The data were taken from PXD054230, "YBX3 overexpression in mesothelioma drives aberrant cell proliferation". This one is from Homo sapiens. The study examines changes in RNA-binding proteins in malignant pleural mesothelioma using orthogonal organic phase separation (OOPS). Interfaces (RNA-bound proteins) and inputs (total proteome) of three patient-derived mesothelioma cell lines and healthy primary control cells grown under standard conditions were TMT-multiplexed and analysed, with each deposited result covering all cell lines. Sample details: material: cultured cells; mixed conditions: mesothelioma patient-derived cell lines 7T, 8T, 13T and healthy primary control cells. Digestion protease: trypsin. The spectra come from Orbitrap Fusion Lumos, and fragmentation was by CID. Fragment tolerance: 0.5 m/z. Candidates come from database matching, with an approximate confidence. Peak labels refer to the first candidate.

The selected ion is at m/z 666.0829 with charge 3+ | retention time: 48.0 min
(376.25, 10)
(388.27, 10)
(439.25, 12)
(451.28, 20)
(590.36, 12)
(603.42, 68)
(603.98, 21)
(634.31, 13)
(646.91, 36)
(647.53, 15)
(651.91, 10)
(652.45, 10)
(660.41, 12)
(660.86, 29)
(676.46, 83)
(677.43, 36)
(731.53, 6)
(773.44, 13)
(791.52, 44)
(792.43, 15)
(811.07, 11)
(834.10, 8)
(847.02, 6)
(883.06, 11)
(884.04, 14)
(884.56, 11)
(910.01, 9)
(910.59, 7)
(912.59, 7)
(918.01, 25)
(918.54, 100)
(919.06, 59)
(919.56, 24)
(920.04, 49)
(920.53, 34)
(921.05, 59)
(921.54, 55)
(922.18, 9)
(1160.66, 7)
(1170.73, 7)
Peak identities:
| m/z | ion |
|---|---|
| 451.28 | y(1) |
| 676.46 | y(3) |
| 603.42 | y(5)^2 |
| 811.07 | y(9)^2 |
| 376.25 | b(1) |
| 590.36 | b(3) |
| 791.52 | b(5) |
| 651.91 | b(7)-H2O^2 or y(6)-NH3^2 |
| 660.86 | b(7)^2 or y(6)^2 |
| 773.44 | b(9)^2 or b(5)-H2O |
| 792.43 | b(5) M+1 |
Shortlist:
- (+304.21)-ATLSNPK(+304.21)PQK(+304.21) (99%)
Modified residues: a TMTpro tag on the N-terminus, a TMTpro tag on K7 and a TMTpro tag on K10
Monoisotopic mass: 1995.2298 Da
Error: -1.5 ppm
Intensity explained: 32%
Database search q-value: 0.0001
Source protein: Chromosome alignment-maintaining phosphoprotein 1 (CHAMP1, Q96JM3)
Position in protein: 220-229
Organism: Homo sapiens
Precursor neutral mass: 1995.227 Da
Order taken from the database: T2-L3, S4-N5, P6-K7, P8-Q9